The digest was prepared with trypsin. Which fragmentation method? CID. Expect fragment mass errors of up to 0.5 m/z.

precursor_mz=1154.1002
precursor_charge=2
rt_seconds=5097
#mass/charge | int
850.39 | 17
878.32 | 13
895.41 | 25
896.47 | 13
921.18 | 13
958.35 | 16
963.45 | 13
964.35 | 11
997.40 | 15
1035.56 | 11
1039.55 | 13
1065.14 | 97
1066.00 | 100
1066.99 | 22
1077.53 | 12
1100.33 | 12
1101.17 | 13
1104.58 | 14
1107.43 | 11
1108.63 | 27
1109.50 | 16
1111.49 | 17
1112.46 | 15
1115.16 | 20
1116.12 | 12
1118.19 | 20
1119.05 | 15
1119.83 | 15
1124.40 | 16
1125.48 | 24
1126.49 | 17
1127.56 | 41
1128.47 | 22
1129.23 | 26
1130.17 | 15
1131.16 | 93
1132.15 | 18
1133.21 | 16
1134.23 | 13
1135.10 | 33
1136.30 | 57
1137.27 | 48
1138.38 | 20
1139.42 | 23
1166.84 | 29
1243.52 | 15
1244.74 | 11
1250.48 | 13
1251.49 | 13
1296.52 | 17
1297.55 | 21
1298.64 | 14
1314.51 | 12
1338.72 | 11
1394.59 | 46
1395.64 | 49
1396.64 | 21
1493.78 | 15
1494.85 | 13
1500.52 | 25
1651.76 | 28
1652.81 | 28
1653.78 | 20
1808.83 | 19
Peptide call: EEAAVGVGTVGSSEAIMLAGLAFK - high
Modified residues: none | Molecular formula: C101H167N25O34S | Monoisotopic mass: 2306.1828 Da | Backbone bonds with an ion: 5 of 23 | Neutral mass: 2306.186 Da | Order not fixed by the main ion series: E1-V7, G8-T9, G11-A15, M17-K24
Peak identities: {"850.39": "y8", "895.41": "b10-H2O", "896.47": "b10-H2O M+1", "963.45": "y9", "1039.55": "b12-H2O", "1394.59": "y14", "1395.64": "y14 M+1", "1493.78": "y15", "1494.85": "y15 M+1", "1651.76": "y17", "1652.81": "y17 M+1"}